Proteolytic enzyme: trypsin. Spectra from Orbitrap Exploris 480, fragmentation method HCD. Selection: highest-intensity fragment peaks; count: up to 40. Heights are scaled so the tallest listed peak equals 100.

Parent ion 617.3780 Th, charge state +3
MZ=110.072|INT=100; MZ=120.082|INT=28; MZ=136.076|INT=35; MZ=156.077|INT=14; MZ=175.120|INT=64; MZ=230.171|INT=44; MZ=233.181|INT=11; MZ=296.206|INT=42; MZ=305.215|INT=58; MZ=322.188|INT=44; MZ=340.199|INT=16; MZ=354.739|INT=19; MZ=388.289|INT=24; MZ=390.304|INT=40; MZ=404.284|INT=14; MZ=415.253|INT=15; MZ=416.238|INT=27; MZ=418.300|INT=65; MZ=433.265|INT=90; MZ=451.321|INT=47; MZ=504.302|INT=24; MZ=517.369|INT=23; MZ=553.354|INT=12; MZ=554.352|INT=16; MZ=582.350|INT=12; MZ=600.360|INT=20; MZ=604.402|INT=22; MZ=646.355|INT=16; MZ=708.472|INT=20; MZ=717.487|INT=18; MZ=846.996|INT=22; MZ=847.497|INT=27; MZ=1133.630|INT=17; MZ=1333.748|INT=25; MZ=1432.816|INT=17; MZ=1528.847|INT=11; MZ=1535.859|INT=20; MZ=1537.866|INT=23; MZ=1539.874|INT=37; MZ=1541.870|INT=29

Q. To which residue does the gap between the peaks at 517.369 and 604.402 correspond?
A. The peaks are 87.033 apart, matching serine (S) with residue mass 87.032.

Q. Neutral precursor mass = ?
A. Using (m/z − 1.00728) × 3, the mass is 1849.112 Da.

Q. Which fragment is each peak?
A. 175.120 -> y1 +R | 708.472 -> y3 +TK(tmtpro) | 354.739 -> y3^2 | 1133.630 -> y6 +YFD | 1333.748 -> y8 +SL | 1432.816 -> y9 +V | 418.300 -> b1 +(tmtpro)-L | 517.369 -> b2 +V | 604.402 -> b3 +S | 717.487 -> b4 +L | 390.304 -> a1 | 120.082 -> Imm-F | 136.076 -> Imm-Y | 305.215 -> intact tag

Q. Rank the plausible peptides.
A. (tmtpro)-LVSLYFDTK(tmtpro)R [confident, 99%]

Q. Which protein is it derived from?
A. 26S proteasome non-ATPase regulatory subunit 11 (Psmd11, Q8BG32), residues 133 to 142.